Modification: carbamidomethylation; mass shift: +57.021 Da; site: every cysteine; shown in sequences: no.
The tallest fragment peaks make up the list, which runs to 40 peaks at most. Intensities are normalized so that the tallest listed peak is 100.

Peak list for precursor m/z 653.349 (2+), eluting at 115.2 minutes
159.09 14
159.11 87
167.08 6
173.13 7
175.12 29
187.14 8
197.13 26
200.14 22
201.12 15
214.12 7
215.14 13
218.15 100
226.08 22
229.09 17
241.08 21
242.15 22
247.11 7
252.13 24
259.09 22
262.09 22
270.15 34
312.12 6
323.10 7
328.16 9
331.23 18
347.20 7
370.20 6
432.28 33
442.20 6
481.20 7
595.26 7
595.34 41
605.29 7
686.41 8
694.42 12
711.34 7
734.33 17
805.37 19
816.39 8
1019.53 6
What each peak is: 218.15 y2, 331.23 y3, 432.28 y4, 595.34 y5, 694.42 y6, 270.15 b2, 711.34 b6, 200.14 y2-H2O, 201.12 y2-NH3, 1019.53 y9-NH3, 252.13 b2-H2O, 481.20 b4-NH3, 595.26 b5-NH3, 242.15 a2, 187.14 internal TI-CO, 197.13 internal TI-H2O, 214.12 internal NV, 215.14 internal TI, 229.09 internal NN, 328.16 internal NNV, 442.20 internal NNNV
Candidate sequences:
* [Formyl]-LQNNNVYTIAK: probable
Formula: C57H92N16O19 | Calculated monoisotopic mass: 1304.6725 Da | Intensity explained: 57% | Bonds covered: 6 of 10 | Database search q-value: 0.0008 | Neutral mass: 1304.683 Da | Residues the ladder does not order: L1-Q2, A10-K11

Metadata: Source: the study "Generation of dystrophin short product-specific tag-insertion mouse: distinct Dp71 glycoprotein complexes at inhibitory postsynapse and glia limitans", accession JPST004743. The sample comes from Mus musculus. The study built a mouse with a hemagglutinin (HA) tag inserted specifically into the short dystrophin product Dp71, to follow native Dp71 expression in the brain. Anti-HA pull-downs were used to find Dp71 binding partners in synaptic and glial complexes. The one run deposited comes from the tag-insertion (transgenic) mouse. Proteins were digested with trypsin. The mass spectrometer used was Q Exactive, with HCD as the fragmentation method.